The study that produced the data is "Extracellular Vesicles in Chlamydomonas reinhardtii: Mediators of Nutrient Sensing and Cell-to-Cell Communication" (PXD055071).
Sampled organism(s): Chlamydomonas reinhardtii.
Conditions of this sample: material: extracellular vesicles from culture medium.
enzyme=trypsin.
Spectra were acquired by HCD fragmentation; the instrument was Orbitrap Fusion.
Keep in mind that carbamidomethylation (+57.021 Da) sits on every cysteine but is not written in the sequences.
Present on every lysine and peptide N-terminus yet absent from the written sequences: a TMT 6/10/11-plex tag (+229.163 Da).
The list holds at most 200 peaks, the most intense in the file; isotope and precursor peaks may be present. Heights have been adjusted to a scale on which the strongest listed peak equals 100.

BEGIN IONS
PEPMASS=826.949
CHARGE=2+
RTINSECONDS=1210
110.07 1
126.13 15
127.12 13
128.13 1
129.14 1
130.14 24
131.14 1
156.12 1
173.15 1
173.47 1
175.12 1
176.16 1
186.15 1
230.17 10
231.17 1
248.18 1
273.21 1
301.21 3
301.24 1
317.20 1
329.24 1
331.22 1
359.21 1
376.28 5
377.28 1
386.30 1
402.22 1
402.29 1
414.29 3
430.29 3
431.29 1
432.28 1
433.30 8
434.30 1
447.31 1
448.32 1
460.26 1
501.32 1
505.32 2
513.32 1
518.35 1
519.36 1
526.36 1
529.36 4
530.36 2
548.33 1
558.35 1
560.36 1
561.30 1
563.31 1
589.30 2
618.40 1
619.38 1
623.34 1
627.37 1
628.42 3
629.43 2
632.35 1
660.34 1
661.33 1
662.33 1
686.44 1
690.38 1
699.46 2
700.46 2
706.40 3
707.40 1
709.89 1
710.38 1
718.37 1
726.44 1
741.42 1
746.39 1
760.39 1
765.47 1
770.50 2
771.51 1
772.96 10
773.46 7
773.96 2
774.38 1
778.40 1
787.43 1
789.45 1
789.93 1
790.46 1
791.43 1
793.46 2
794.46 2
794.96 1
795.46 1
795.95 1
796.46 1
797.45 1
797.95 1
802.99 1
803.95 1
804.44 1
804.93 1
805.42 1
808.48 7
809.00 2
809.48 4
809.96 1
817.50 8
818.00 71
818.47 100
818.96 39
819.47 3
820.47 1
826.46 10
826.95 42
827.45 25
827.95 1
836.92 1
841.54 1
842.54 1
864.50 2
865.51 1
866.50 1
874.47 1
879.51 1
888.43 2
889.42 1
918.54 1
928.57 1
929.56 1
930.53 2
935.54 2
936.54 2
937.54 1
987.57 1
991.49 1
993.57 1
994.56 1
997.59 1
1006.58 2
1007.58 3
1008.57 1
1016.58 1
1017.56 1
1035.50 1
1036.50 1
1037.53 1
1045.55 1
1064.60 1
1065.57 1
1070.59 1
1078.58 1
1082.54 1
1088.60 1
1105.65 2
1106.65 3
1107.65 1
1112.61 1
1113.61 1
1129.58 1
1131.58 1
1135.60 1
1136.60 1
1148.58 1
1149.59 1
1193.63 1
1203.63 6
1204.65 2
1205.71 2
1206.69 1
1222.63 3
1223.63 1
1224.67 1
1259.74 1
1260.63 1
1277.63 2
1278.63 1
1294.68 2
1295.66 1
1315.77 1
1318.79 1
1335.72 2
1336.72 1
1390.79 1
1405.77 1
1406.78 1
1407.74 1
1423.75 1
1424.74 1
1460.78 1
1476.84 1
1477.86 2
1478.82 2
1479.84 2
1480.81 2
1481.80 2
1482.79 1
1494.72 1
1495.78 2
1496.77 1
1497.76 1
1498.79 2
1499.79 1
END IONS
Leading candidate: ETEANNFLEK
How sure: highly likely, 90%
Modified residues: only the fixed ones; Calculated monoisotopic mass: 1651.8823 Da; Intensity explained: 28%; From protein: Proteasome subunit alpha type (CHLRE_17g705400v5, A8IRE2); Location: 171-180; Taxon: Chlamydomonas reinhardtii; Measured neutral mass: 1651.883 Da; Order not shown by the fragments: none
Peak annotations: {"126.13": "reporter ion", "127.12": "reporter ion", "128.13": "reporter ion", "129.14": "reporter ion", "130.14": "reporter ion", "131.14": "reporter ion", "230.17": "whole tag", "231.17": "whole tag M+1", "331.22": "a1", "359.21": "b1", "376.28": "y1", "377.28": "y1 M+1", "460.26": "b2", "505.32": "y2", "561.30": "a3", "589.30": "b3", "618.40": "y3", "632.35": "a4", "660.34": "b4", "661.33": "b4 M+1", "662.33": "b4 M+2", "746.39": "a5", "765.47": "y4", "774.38": "b5", "826.95": "parent 2+", "827.45": "parent 2+ M+1", "827.95": "parent 2+ M+2", "879.51": "y5", "888.43": "b6", "993.57": "y6", "1035.50": "b7", "1064.60": "y7", "1148.58": "b8", "1149.59": "b8 M+1", "1193.63": "y8", "1277.63": "b9", "1278.63": "b9 M+1", "1294.68": "y9"}